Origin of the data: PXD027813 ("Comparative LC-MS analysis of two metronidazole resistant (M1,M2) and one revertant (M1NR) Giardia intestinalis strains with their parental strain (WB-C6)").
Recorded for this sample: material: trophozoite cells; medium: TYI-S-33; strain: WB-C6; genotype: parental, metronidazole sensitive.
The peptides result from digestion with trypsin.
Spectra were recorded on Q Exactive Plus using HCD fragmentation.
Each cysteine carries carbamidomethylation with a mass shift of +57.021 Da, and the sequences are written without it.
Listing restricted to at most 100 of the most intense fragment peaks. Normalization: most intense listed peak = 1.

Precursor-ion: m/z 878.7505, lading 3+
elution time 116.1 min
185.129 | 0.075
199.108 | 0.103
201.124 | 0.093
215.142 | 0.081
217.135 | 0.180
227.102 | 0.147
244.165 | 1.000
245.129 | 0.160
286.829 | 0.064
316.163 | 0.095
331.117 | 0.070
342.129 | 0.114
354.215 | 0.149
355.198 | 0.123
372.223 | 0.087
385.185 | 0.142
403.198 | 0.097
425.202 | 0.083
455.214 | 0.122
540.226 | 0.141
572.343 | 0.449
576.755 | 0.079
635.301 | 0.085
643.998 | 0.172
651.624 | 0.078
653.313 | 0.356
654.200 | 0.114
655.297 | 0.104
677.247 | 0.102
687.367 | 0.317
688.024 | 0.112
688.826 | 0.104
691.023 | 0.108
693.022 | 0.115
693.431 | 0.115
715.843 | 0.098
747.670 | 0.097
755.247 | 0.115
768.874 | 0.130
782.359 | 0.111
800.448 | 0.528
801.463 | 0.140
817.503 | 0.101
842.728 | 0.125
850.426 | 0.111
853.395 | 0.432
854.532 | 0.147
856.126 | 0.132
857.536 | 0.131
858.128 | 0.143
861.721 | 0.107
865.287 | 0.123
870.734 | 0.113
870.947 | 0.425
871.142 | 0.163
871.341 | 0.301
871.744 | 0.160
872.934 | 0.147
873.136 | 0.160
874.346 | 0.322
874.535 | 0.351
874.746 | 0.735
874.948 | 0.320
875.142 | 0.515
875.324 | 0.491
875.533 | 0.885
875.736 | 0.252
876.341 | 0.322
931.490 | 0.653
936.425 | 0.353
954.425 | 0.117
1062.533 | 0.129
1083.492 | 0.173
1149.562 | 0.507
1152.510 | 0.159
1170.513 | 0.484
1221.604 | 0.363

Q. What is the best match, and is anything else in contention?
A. PTPEDIEATESPFASMMLDSLQPK
Probability correct: 99%

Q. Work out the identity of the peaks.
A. 244.165 y2 | 372.223 y3 | 572.343 y5 | 687.367 y6 | 800.448 y7 | 931.490 y8 | 1062.533 y9 | 1149.562 y10 | 199.108 b2 | 425.202 b4 | 540.226 b5 | 653.313 b6 | 782.359 b7 | 853.395 b8 | 954.425 b9 | 1083.492 b10 | 1170.513 b11 | 354.215 y3-H2O | 355.198 y3-NH3 | 635.301 b6-H2O | 936.425 b9-H2O | 1152.510 b11-H2O | 316.163 internal-PFA | 342.129 internal-PED | 403.198 internal-SPFA | 455.214 internal-PEDI | 655.297 internal-PEDIEA

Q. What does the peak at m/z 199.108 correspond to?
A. m/z 199.108 represents b2, namely the first 2 residues (PT), charge 1+.